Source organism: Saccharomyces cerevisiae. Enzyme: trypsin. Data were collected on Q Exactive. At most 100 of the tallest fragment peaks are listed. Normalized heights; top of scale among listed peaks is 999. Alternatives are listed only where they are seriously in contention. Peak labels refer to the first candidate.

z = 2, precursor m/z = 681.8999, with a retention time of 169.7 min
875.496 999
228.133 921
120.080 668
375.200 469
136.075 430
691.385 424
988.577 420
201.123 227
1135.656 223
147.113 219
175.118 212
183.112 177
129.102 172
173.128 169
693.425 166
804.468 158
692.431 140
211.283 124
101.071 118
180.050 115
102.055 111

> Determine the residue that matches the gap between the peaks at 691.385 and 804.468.
gap=113.083; residue=leucine or isoleucine (L/I); residue mass=113.084

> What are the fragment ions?
875.496 y8
228.133 b2
120.080 immonium F
375.200 b3
691.385 y6
1135.656 y10
175.118 y1
804.468 y7

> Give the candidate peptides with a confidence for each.
INFIALFNALAR (confidence 0.99)

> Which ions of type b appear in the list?
b2 and b3.